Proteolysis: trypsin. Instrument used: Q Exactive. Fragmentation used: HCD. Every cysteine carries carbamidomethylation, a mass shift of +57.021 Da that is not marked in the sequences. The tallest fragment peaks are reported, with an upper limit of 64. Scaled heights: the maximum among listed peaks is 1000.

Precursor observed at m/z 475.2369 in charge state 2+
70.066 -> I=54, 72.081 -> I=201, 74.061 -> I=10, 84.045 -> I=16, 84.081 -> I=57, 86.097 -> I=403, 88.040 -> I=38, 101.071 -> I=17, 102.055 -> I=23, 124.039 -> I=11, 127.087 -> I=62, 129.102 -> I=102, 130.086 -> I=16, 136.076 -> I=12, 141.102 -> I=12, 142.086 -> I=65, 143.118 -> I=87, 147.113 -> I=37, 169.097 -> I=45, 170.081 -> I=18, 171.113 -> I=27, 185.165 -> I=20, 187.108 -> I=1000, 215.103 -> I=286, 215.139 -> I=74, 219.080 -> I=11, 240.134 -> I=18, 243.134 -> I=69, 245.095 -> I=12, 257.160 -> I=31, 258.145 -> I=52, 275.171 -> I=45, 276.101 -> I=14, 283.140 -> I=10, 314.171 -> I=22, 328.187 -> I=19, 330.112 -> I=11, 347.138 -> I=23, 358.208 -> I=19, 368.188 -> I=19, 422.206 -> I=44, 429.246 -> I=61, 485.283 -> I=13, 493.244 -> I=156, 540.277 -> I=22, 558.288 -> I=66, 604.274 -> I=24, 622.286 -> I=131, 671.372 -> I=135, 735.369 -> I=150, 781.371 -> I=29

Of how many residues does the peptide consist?
8 residues in total.

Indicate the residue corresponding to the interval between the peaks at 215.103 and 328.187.
A residue mass of 113.084, that of leucine or isoleucine (L/I), matches the observed gap of 113.084.

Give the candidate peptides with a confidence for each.
DVLEAM[Oxidation]QK (confidence 0.99)

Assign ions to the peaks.
147.113 is y(1) | 275.171 is y(2) | 422.206 is y(3) | 493.244 is y(4) | 622.286 is y(5) | 735.369 is y(6) | 368.188 is y(6)++ | 215.103 is b(2) | 328.187 is b(3) | 129.102 is y(1)-H2O | 130.086 is y(1)-NH3 | 257.160 is y(2)-H2O | 258.145 is y(2)-NH3 | 358.208 is y(3)-CH4SO | 429.246 is y(4)-CH4SO | 558.288 is y(5)-CH4SO | 604.274 is y(5)-H2O | 671.372 is y(6)-CH4SO | 88.040 is a(1) | 187.108 is a(2) | 215.139 is internal LE-CO | 219.080 is internal AM[Oxidation] | 243.134 is internal LE | 276.101 is internal M[Oxidation]Q | 314.171 is internal LEA | 347.138 is internal AM[Oxidation]Q | 72.081 is V immonium | 84.045 is E-H2O immonium | 84.081 is K-NH3 immonium | 86.097 is L/I immonium | 101.071 is Q immonium | 102.055 is E immonium

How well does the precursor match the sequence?
The theoretical m/z is 475.2366, which gives an error of +0.6 ppm.

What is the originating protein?
Glycerol kinase (glpK, F4LVR2, Tepidanaerobacter acetatoxydans), residues 388 to 395.

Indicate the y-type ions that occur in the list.
y1, y2, y3, y4, y5 and y6.

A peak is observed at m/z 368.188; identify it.
Peak m/z 368.188 -> y(6)++: the last 6 residues (LEAMQK), charge 2+.